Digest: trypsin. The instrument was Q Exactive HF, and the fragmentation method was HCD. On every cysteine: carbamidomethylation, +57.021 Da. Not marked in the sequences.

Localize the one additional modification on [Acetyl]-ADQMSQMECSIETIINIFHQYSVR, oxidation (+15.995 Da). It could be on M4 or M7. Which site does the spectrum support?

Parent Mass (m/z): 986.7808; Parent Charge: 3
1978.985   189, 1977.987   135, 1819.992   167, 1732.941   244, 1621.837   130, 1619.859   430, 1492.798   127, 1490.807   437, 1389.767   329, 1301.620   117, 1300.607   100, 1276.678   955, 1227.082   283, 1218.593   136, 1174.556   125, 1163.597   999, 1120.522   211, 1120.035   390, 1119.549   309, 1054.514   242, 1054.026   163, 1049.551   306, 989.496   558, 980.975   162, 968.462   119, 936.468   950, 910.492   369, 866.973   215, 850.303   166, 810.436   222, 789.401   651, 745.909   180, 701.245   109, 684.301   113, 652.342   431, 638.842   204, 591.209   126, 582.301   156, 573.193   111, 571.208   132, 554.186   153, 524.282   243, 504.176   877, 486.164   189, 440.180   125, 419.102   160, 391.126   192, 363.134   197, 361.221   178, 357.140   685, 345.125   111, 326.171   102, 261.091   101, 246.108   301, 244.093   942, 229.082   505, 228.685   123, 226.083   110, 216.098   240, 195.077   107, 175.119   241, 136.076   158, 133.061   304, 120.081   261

The site of modification is M4; the peptide is [Acetyl]-ADQM[Oxidation]SQMECSIETIINIFHQYSVR. The site that agrees with b4+ at 504.176 and b5+ at 591.209 is M4 and not M7.

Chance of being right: 99%
Peaks accounted for: 120.081 [immonium F] | 136.076 [immonium Y] | 175.119 [y1+] | 216.098 [int. SQ] | 229.082 [b2+] | 244.093 [int. DQ] | 261.091 [int. ME] | 345.125 [int. QM[Oxidation]S-H2O] | 357.140 [b3+] | 361.221 [y3+] | 363.134 [int. QM[Oxidation]S] | 391.126 [int. DQM[Oxidation]] | 440.180 [b4-CH4SO+] | 486.164 [b4-H2O+] | 504.176 [b4+] | 524.282 [y4+] | 573.193 [b5-H2O+] | 582.301 [y9++] | 591.209 [b5+] | 638.842 [y10++] | 652.342 [y5+] | 745.909 [y12++] | 789.401 [y6+] | 810.436 [y13++] | 850.303 [b7+] | 866.973 [y14++] | 910.492 [y15++] | 936.468 [y7+] | 1049.551 [y8+] | 1163.597 [y9+] | 1276.678 [y10+] | 1301.620 [y21++] | 1389.767 [y11+] | 1490.807 [y12+] | 1619.859 [y13+] | 1732.941 [y14+]